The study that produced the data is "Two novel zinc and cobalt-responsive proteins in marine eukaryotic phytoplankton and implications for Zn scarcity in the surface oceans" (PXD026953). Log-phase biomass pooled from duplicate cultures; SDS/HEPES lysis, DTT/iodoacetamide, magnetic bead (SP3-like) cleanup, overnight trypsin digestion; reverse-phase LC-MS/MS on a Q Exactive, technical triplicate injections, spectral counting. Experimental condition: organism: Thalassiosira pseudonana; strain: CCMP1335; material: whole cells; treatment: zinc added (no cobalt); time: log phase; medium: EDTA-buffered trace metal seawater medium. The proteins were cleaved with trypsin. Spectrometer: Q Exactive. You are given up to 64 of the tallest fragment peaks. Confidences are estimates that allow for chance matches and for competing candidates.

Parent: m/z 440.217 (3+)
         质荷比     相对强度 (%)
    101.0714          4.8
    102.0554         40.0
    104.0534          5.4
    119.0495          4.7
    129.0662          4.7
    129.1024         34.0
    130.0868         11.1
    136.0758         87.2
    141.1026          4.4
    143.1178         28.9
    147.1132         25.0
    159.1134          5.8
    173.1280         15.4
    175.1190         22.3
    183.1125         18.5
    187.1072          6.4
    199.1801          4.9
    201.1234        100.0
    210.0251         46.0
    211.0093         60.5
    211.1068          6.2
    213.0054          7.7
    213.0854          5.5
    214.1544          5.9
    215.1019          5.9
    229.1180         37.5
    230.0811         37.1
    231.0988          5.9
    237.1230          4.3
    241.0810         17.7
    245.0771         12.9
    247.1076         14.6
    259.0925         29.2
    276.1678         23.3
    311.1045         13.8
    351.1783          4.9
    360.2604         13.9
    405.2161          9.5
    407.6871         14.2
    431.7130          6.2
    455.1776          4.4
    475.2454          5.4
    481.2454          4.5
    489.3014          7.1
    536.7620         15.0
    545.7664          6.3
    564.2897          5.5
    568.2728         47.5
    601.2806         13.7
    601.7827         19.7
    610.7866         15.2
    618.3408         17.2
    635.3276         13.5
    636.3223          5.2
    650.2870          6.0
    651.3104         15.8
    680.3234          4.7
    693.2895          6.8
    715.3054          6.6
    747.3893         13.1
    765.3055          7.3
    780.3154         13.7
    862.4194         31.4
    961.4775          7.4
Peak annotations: 147.1132 [y1 +K], 360.2604 [y3 +AK(me)], 489.3014 [y4 +E], 618.3408 [y5 +E], 747.3893 [y6 +E], 862.4194 [y7 +D], 431.7130 [y7++], 961.4775 [y8 +V], 481.2454 [y8++], 545.7664 [y9++ +E], 229.1180 [b2 +VE], 129.1024 [y1-H2O], 130.0868 [y1-NH3], 536.7620 [y9-H2O++], 601.2806 [y10-H2O++], 601.7827 [y10-NH3++], 211.1068 [b2-H2O], 201.1234 [a2], 102.0554 [immonium E]
Best candidate: VEEVDEEEAK(me)K (highly likely, 85%)
Mods: methylation on K10; Cleavages seen: 8 of 10; Protein: HSP90 family member (HSP90_1, B8C637); Location: 237-247; Order not shown by the fragments: V1-E2, A9-K10